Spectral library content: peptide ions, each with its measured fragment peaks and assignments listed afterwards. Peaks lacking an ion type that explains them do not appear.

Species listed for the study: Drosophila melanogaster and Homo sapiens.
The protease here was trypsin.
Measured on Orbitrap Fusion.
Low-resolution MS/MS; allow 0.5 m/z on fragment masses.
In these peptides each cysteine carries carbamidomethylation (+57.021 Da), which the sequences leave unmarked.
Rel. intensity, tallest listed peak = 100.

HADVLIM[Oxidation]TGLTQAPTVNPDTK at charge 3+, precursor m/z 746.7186
209.09; 11 b2,
230.13; 13 y2-H2O,
248.16; 11 y2,
398.87; 15 b7 2+,
423.23; 9 b4,
436.36; 21 y8 2+,
440.37; 100 b8-H2O 2+,
460.22; 26 y4,
468.82; 33 b9-H2O 2+,
477.87; 8 b9 2+,
536.23; 17 b5,
574.23; 15 y5,
584.84; 18 b11 2+,
649.29; 26 b6,
650.36; 9 b6 iso1,
675.45; 8 b13-H2O 2+,
684.23; 11 b13 2+,
740.67; 9 precursor-H2O 3+,
796.30; 11 b7,
871.35; 65 y8,
872.33; 35 y8 iso1,
942.37; 18 y9,
943.34; 11 y9 iso1,
954.35; 19 b9,
955.33; 9 b9 iso1,
1067.44; 12 b10
Estimated confidence: 99%

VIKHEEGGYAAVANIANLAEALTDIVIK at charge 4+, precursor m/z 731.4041
130.02; 30 y1-NH3,
260.14; 18 y2,
359.22; 16 y3,
472.22; 19 y4,
578.32; 50 b11 2+,
587.32; 16 y5,
627.80; 52 b12 2+,
663.19; 36 b13 2+,
688.19; 31 y6,
720.37; 100 b14 2+,
777.04; 40 b15 2+,
801.38; 31 y7,
812.46; 36 b16 2+,
869.50; 63 b17 2+,
872.31; 32 y8,
926.16; 18 b18 2+ or b27 3+,
1001.39; 41 y9,
1002.40; 21 y9 iso1,
1072.44; 30 y10,
1073.37; 23 y10 iso1,
1118.38; 33 b22 2+
Estimated confidence: 99%